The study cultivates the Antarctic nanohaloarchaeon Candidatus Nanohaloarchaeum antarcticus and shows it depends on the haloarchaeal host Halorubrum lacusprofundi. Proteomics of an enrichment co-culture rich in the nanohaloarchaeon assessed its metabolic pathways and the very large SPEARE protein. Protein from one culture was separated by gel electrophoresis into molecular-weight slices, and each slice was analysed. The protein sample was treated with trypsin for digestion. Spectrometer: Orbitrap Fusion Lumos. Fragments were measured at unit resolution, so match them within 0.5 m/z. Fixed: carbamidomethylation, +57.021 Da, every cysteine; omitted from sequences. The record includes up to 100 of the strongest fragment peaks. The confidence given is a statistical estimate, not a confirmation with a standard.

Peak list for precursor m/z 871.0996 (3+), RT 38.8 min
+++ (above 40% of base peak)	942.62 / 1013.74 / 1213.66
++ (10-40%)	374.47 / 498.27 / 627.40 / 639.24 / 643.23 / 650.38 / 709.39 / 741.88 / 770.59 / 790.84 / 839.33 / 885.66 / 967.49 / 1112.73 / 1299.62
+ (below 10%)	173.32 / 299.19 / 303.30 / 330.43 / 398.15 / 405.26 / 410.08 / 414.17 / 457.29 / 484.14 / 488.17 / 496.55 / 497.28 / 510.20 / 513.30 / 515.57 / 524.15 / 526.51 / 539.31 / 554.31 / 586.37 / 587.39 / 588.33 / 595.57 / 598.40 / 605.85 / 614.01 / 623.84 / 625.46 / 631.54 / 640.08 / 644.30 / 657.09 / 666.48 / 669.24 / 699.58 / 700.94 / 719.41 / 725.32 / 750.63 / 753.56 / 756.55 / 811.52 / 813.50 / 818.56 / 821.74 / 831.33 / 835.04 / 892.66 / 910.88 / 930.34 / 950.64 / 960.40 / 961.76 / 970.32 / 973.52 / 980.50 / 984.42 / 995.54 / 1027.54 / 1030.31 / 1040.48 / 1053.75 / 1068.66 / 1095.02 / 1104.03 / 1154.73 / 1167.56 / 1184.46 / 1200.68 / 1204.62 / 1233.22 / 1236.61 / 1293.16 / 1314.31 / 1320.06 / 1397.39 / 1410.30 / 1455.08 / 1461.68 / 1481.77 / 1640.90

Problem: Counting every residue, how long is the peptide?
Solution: Residues: 28.

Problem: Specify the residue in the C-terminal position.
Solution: That is arginine (R).

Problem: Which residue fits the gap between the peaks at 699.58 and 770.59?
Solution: The step is 71.01; alanine (A) has residue mass 71.04 and matches it.

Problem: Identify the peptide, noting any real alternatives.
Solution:
1. AGGETVGAPEDAEDVTVAGDALLVAAGR (prob. 99%)

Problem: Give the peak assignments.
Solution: 303.30 is y3 | 374.47 is y4 | 586.37 is y6 | 699.58 is y7 | 770.59 is y8 | 885.66 is y9 | 942.62 is y10 | 1112.73 is y12 | 657.09 is y14++ | 643.23 is b8 | 984.42 is b11 | 1184.46 is b13 | 1299.62 is b14 | 650.38 is b14++ | 753.56 is y8-NH3 | 497.28 is b6-H2O | 554.31 is b7-H2O | 625.46 is b8-H2O | 967.49 is b11-NH3 | 790.84 is b17-H2O++ | 1027.54 is a12 | 498.27 is b6-NH3 or y11-H2O++ | 1013.74 is y11 or b22++ | 1213.66 is y13 or y25++ | 587.39 is y6 iso1 | 644.30 is b8 iso1